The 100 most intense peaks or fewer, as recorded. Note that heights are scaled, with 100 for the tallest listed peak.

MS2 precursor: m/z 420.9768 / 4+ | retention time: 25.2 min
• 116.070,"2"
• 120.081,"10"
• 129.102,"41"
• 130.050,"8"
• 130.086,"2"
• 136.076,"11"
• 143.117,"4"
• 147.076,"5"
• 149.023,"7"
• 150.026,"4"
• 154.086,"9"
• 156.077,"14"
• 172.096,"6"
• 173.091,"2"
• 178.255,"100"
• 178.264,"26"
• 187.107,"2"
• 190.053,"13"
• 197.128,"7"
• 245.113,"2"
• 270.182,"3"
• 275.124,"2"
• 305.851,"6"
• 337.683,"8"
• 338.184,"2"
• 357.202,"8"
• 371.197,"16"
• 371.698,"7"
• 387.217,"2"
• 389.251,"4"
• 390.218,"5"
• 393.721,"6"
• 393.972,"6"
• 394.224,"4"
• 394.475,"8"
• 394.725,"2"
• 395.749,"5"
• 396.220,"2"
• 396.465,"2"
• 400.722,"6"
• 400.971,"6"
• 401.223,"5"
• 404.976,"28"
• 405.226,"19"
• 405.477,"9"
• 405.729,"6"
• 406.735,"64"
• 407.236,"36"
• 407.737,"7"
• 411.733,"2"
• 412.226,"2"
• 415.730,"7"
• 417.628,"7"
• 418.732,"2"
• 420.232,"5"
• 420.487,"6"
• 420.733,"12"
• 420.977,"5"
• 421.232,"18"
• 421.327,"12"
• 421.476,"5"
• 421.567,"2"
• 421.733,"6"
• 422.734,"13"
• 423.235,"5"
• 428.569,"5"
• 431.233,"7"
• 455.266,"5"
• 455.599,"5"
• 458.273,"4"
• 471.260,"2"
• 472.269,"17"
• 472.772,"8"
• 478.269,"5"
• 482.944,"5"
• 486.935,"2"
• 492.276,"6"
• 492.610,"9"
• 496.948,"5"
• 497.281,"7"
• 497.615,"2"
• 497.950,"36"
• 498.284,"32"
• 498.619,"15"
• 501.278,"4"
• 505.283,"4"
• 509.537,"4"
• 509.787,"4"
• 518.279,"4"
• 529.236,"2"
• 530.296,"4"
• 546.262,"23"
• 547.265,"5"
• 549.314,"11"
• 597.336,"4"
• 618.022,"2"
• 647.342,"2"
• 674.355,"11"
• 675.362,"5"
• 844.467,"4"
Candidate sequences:
1) [Acetyl]-M[Oxidation]YRTKVGLKDRQQ (confidence 99%)
Mods: acetylation on the N-terminus and oxidation on M1 | Chemical formula: C71H121N23O22S | Mass error: +0.2 ppm | Bonds covered: 7 of 12 | Precursor neutral mass: 1679.878 Da
Peak identities:
mz,ion
497.95,y12+++
498.28,y12+++ iso1
404.98,parent-CH4SO++++
546.26,y4+
405.23,parent-CH4SO++++ iso1
472.27,y8++
498.62,y12+++ iso2
190.05,b1+
422.73,y7++
136.08,imm. Y
674.36,y5+
549.31,int(YRTK)
405.48,parent-CH4SO++++ iso2
472.77,y8++ iso1
337.68,y5++
130.05,y1-NH3+
431.23,y3+
405.73,parent-CH4SO++++ iso3
547.27,y4+ iso1
420.98,parent++++
147.08,y1+
423.24,y7++ iso1
675.36,y5+ iso1
844.47,y7+
270.18,int(VGL)
529.24,y4-NH3+
338.18,y5++ iso1

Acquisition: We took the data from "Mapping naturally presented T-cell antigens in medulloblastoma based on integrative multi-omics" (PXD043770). Taxon: Homo sapiens. Experimental condition: material: brain tumor tissue; clinical group: medulloblastoma; extract: HLA class II immunoprecipitation (Tü39 and L243). No protease was added before measurement. Recorded with HCD fragmentation (instrument: Orbitrap Fusion Lumos).